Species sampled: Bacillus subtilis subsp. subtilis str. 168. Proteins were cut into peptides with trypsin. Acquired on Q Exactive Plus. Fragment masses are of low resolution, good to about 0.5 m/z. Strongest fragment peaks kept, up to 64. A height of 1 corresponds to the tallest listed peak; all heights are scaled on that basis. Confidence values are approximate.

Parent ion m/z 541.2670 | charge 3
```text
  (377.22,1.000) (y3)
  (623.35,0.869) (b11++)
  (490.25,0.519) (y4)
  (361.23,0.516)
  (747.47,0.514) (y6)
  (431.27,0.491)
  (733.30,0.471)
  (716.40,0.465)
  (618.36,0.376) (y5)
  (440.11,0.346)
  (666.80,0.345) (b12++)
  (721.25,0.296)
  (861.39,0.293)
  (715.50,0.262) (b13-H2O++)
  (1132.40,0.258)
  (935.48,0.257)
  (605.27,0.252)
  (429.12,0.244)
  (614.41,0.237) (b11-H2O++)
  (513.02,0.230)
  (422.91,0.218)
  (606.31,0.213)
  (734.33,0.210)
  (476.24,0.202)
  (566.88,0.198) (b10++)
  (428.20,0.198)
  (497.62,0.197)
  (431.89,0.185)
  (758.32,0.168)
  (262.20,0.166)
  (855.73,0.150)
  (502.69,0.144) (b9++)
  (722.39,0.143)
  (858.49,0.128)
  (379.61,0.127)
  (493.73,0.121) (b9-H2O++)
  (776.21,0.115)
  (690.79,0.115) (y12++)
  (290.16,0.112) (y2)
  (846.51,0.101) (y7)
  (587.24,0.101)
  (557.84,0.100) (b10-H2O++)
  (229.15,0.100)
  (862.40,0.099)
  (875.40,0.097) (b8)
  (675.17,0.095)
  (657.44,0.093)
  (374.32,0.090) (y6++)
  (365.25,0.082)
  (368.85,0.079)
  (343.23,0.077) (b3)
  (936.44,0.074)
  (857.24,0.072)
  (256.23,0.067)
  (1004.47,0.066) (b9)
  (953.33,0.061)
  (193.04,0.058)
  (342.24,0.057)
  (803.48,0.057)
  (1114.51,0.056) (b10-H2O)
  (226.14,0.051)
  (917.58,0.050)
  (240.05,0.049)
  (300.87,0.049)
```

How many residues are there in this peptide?
14 residues long.

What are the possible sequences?
LQTMNSTVEQLSDR
ID confidence: secure, 99%
Also possible: none in contention

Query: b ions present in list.
b3, b8, b9, b10, b11 and b12.

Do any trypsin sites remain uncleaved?
None present.

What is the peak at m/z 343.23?
m/z 343.23, ion b3, the first 3 residues (LQT), charge 1+.